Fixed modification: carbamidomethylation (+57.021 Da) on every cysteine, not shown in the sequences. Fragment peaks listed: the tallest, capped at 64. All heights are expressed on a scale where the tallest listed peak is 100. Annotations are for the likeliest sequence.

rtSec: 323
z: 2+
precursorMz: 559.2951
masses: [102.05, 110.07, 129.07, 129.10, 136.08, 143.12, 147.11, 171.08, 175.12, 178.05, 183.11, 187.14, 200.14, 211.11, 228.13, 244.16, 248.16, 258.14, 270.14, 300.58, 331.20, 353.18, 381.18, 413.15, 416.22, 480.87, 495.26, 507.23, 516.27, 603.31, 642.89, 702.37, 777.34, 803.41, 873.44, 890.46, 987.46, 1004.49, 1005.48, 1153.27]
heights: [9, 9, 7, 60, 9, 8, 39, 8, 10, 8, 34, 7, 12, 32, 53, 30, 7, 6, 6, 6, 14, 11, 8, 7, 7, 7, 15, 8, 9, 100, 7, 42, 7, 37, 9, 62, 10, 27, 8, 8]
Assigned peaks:
y1-H2O: 129.10
y1: 147.11
a2: 200.14
b2-NH3: 211.11
b2: 228.13
y2: 244.16
internal-VSA: 258.14
y3: 331.20
y5: 516.27
y6: 603.31
y7: 702.37
y9: 890.46
y10-NH3: 987.46
y10: 1004.49
Best candidate: LNSTVSANSPK (confident)
PTMs: none
Molecular formula: C46H80N14O18
Monoisotopic mass: 1116.5775 Da
Share of listed intensity explained: 65%
Bonds covered: 8 of 10
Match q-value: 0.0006
Source protein: Vacuole membrane protein 1 homolog (vmp1, Q54NL4)
Protein positions: 335-345

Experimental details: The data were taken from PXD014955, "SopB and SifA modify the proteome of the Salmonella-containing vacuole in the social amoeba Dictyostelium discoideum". The study's record names Dictyostelium discoideum and Salmonella enterica subsp. enterica serovar Typhimurium str. 14028S. Sample conditions: fraction: gel slice 1. Digestion enzyme: trypsin. Fragmentation was carried out by HCD, with Q Exactive as the instrument.